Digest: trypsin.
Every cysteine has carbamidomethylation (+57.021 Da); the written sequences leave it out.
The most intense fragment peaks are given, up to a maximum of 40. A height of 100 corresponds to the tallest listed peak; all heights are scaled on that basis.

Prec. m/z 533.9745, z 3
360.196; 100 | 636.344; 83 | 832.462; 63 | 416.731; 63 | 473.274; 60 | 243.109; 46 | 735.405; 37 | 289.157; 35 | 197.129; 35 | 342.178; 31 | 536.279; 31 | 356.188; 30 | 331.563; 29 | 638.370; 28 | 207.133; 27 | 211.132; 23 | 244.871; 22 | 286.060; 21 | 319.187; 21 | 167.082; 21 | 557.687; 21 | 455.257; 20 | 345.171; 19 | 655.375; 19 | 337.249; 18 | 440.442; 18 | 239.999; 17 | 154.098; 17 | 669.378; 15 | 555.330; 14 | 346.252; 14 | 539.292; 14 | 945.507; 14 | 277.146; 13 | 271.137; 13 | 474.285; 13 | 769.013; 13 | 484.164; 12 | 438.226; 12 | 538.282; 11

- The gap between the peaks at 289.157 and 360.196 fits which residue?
  Observed 71.039, residue mass 71.037, matched to alanine (A).

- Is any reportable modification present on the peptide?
  None.

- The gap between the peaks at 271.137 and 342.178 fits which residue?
  The spacing of 71.041 matches alanine (A), whose residue mass is 71.037.

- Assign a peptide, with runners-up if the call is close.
  VNGALVTLPVYLAGGR
ID confidence: 99%

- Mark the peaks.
  197.13  internal-PV
243.11  internal-NGA
271.14  b3
289.16  y3
342.18  b4
356.19  internal-NGAL
360.20  y4
416.73  y8²⁺
438.23  b5-NH3
455.26  b5
473.27  y5
474.29  y5 M+1
636.34  y6
655.38  b7
735.41  y7
832.46  y8

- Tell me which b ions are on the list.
  b3, b4, b5 and b7.

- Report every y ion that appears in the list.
  y3, y4, y5, y6, y7 and y8.